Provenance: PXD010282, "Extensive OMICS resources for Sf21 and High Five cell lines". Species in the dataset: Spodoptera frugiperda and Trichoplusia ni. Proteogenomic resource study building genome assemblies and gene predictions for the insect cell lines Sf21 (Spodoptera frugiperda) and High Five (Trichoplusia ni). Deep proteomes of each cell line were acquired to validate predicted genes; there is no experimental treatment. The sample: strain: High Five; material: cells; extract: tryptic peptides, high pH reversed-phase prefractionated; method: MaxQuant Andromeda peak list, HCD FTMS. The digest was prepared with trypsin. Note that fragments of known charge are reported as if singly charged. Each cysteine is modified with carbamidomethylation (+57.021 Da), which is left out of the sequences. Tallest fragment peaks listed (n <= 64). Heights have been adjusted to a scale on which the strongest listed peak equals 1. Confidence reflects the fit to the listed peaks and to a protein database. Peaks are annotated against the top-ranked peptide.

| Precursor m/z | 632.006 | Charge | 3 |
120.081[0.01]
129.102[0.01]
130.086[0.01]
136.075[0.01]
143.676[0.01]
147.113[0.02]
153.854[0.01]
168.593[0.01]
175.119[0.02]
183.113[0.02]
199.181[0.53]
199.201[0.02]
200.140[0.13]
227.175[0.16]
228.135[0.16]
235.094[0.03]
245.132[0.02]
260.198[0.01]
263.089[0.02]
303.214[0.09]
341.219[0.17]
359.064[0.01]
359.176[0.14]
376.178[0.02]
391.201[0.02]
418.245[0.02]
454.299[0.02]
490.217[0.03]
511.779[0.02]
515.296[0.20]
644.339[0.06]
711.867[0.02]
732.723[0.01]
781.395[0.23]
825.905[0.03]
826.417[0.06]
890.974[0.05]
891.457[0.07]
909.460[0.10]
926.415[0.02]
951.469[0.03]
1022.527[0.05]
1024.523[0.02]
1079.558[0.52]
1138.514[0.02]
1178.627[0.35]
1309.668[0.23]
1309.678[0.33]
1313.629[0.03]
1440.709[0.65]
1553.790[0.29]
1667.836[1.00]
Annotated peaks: 1667.836 y14; 1440.709 y12; 199.181 a2; 1079.558 y9; 1178.627 y10; 1553.790 y13; 781.395 y6; 1309.668 y11; 515.296 y4; 341.219 b3; 228.135 int. LN; 227.175 b2; 359.176 int. NLM; 200.140 int. LN-CO; 909.460 y7; 303.214 y2; 644.339 y5; 1022.527 y8; 890.974 y15++; 825.905 y14-NH3++; 490.217 int. NLMM; 235.094 int. MM-CO; 263.089 int. MM; 245.132 int. LM; 511.779 y8++; 391.201 y6++; 454.299 b4; 418.245 y3; 147.113 y1; 129.102 y1-H2O; 130.086 y1-NH3
Ranking:
  LLNLMMVGLQHEPDRK - 50%
  LINLMMVGLQHEPDRK - 50%
Leucine and isoleucine cannot be told apart here.
Precursor neutral mass: 1892.996 Da